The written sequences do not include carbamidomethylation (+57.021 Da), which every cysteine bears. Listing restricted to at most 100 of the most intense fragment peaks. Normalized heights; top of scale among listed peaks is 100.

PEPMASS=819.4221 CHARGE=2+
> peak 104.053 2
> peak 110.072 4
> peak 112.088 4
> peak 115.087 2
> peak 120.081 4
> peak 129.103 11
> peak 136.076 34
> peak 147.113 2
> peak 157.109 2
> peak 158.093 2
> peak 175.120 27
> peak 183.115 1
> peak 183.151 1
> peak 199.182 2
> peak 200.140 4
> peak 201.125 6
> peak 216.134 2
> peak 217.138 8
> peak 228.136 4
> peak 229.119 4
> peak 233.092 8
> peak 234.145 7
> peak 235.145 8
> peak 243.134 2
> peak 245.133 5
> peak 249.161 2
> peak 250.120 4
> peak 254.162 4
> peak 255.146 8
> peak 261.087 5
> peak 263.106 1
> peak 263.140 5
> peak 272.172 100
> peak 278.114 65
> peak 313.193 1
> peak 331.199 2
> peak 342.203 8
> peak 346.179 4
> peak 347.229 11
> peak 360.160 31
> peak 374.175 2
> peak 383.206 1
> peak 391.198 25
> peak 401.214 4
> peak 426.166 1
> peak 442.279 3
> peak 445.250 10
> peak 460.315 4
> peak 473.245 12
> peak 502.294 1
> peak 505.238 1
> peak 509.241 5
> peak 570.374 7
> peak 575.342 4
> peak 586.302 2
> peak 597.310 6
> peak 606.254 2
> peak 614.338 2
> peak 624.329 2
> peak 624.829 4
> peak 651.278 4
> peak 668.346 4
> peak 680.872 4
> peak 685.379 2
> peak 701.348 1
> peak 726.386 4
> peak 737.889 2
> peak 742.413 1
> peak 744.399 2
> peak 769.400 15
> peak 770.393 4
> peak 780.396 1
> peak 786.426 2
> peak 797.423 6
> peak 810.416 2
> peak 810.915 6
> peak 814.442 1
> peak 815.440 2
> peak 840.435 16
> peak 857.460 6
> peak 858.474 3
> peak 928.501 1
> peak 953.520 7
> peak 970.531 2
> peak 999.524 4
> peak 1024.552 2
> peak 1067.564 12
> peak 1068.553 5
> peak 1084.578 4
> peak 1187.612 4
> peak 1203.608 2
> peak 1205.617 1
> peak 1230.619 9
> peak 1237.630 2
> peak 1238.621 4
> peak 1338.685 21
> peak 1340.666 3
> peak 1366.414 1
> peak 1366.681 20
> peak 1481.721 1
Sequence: YNLYNLATAGREPR
Posterior probability: 99%
Modifications: none; Theoretical neutral mass: 1636.8322 Da; Precursor error: -1.5 ppm; Bond coverage: 12 of 13; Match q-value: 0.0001; From protein: Small ribosomal subunit protein uS4m (NAM9, Q7SA90); Residues: 24-37; Measured neutral mass: 1636.830 Da; Stretches of unproven order: G10-R11
Peak identities: 112.088 = R-NH3 immonium, 136.076 = Y immonium, 157.109 = y1-H2O, 158.093 = y1-NH3, 175.120 = y1, 200.140 = internal NL-CO, 228.136 = internal NL, 250.120 = a2, 254.162 = y2-H2O, 255.146 = y2-NH3, 261.087 = b2-NH3, 272.172 = y2, 278.114 = b2, 374.175 = b3-NH3, 383.206 = y3-H2O, 391.198 = b3, 401.214 = y3, 505.238 = internal NLYN, 597.310 = y5-NH3, 614.338 = y5, 624.329 = y11(2+), 651.278 = b5-NH3, 668.346 = y6-NH3, 680.872 = y12(2+), 685.379 = y6, 737.889 = y13(2+), 769.400 = y7-NH3, 786.426 = y7, 810.416 = precursor-H2O(2+), 810.915 = precursor-NH3(2+), 840.435 = y8-NH3, 857.460 = y8, 953.520 = y9-NH3, 970.531 = y9, 1067.564 = y10-NH3, 1084.578 = y10, 1230.619 = y11-NH3, 1237.630 = b11, 1338.685 = a12, 1366.681 = b12

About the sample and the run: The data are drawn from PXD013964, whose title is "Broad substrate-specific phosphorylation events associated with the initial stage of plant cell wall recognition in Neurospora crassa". The sample was obtained from Neurospora crassa. Cleaved with trypsin. The mass spectrometer was Q Exactive.